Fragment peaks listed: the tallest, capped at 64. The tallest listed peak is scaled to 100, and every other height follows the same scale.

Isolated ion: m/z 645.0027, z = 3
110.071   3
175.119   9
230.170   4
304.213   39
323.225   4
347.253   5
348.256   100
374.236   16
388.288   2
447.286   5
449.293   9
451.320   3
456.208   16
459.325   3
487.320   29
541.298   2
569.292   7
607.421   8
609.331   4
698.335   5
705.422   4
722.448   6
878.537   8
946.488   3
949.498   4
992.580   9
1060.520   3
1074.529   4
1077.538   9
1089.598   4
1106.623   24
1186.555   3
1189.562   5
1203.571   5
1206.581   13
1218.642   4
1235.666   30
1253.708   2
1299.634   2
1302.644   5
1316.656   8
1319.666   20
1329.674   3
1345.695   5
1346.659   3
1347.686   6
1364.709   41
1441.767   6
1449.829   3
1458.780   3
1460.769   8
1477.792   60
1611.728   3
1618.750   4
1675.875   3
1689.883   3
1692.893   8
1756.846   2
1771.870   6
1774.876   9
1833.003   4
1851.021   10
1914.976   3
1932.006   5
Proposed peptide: [+304.2071]-C[+47.9847]LEENNGVDK[+304.2071]R
Probability: 70%
Competing matches: [+304.2071]-C[+47.9847]IEENNGVDK[+304.2071]R (confidence 15%)
The sequence fits with Ile and with Leu.
Neutral mass: 1931.986 Da
Peaks accounted for for the leading candidate:
- 175.12: y1
- 607.42: y2
- 304.21: y2^2
- 722.45: y3
- 878.54: y5
- 992.58: y6
- 1106.62: y7
- 1235.67: y8
- 1364.71: y9
- 1477.79: y10
- 456.21: b1
- 569.29: b2
- 698.34: b3
- 705.42: y3-NH3
- 1089.60: y7-NH3
- 1218.64: y8-NH3
- 609.33: y8-H2O^2
- 1347.69: y9-NH3
- 1460.77: y10-NH3
- 541.30: a2

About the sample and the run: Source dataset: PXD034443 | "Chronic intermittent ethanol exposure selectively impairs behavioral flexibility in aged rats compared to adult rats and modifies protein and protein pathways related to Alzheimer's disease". The sample derives from Rattus norvegicus. Experimental condition: material: hippocampus; time: aged (70 weeks old at start); tmt mix: ethanol gavage and water gavage rats; fraction: 14. Protease used: trypsin. Mass spectrometer: Q Exactive HF.